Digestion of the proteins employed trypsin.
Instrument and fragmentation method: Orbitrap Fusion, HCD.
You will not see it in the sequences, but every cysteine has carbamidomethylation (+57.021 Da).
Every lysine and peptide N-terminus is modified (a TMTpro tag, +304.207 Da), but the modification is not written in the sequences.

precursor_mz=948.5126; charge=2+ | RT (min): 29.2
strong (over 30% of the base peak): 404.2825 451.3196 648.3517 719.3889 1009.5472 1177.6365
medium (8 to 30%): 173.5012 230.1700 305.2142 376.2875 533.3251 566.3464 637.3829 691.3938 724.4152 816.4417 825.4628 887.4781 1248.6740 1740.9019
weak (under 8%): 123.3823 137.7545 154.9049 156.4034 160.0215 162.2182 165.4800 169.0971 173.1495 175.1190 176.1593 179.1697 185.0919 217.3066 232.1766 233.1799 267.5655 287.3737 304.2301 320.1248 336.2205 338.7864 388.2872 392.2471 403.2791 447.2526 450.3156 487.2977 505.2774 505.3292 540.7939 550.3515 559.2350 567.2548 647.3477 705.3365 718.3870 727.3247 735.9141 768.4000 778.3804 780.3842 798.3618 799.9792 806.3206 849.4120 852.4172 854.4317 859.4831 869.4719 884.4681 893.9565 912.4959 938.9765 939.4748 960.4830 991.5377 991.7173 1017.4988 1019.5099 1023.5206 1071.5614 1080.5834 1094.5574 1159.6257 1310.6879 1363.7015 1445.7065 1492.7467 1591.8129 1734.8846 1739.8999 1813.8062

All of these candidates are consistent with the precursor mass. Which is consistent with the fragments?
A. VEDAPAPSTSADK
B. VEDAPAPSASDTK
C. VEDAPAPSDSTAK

VEDAPAPSTSADK, listed as A. Matched b and y fragment ions: 22 for A, 19 for B and 19 for C.

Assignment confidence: 99%
Annotation:
- int. AP, 169.10
- int. PS, 185.09
- intact tag, 305.21
- a1, 376.29
- b1, 404.28
- y1, 451.32
- y7++, 505.28
- a2, 505.33
- b2, 533.33
- y8++, 540.79
- int. PSTSAD, 559.24
- y2, 566.35
- y3, 637.38
- b3, 648.35
- a4, 691.39
- b4, 719.39
- y4, 724.42
- b5, 816.44
- y5, 825.46
- a6, 859.48
- b6-H2O, 869.47
- b6, 887.48
- y6, 912.50
- y7-H2O, 991.54
- y7, 1009.55
- b8, 1071.56
- y8, 1080.58
- y9-H2O, 1159.63
- y9, 1177.64
- y10, 1248.67
- y11, 1363.70
- b12, 1445.71
- y12, 1492.75